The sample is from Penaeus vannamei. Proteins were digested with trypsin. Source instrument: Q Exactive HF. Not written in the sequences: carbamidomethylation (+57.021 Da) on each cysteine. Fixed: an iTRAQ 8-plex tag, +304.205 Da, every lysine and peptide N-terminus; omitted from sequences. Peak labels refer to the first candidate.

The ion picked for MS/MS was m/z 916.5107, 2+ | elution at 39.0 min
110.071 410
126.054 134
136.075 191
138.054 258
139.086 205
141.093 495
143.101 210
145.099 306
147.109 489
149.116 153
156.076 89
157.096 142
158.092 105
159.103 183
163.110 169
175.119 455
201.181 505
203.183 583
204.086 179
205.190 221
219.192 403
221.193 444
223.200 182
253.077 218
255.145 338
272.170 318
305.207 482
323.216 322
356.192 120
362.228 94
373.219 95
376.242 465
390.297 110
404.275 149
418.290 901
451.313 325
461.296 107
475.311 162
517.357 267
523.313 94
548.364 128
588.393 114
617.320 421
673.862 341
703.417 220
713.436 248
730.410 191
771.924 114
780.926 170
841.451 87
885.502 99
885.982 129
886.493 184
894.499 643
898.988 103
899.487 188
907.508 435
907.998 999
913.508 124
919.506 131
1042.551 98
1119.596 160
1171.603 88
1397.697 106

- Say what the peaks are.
  907.998: precursor-NH3++, 418.290: b1, 175.119: y1, 907.508: precursor-H2O++, 617.320: b8++, 673.862: b9++, 255.145: y2-NH3, 272.170: y2, 713.436: y6, 730.410: b10++, 780.926: b11++, 1119.596: b7, 919.506: b5, 913.508: y8, 356.192: y3-NH3, 771.924: b11-H2O++, 390.297: a1, 1397.697: y12-NH3, 158.092: y1-NH3, 1042.551: y9, 373.219: y3, 1171.603: y10

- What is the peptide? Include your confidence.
  ISREEAENLLTPR, very strong, 99%